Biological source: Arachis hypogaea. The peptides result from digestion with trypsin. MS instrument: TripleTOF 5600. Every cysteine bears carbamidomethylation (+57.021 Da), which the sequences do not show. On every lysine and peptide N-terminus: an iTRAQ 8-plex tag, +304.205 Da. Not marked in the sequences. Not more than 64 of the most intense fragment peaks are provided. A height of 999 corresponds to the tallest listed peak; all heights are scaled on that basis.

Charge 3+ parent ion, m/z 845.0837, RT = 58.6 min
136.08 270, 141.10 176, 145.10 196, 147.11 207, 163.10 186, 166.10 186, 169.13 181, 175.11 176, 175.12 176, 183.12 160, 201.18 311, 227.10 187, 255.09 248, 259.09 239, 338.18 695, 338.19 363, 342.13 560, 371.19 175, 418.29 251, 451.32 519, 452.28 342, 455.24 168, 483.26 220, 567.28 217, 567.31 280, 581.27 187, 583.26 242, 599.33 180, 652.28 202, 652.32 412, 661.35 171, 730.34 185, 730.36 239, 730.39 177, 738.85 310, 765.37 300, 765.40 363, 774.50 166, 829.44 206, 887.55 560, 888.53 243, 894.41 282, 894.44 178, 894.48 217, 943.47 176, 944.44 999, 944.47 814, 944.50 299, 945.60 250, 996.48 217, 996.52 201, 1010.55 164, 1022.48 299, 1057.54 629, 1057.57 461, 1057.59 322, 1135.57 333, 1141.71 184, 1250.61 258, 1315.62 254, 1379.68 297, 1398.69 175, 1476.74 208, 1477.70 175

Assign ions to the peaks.
175.12  y1 +R
338.18  y2 +Y
581.27  y4 +QD
765.40  y6 +LA
894.44  y7 +E
1022.48  y8 +Q
1135.57  y9 +L
1250.61  y10 +D
738.85  y12^2 +PE
452.28  b1 +F
567.31  b2 +D
730.36  b3 +Y
829.44  b4 +V
944.47  b5 +D
1057.54  b6 +I
1398.69  b9 +PED
730.34  y12-17^2
342.13  PED internal
371.19  LQE internal
136.08  immonium Y

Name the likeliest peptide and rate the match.
FDYVDIPEDLQELAQDYR 0.99

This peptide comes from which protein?
Elongation factor G, chloroplastic (Ahy_B01g053859, A0A445ASQ8), residues 279 to 296; it is shared, with other genes numbering 1.

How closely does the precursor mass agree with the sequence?
The theoretical value, m/z 845.0848, yields a relative error of -1.4 ppm.

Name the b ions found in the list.
b1, b2, b3, b4, b5, b6 and b9.

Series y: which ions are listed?
y1, y2, y4, y6, y7, y8, y9, y10 and y12.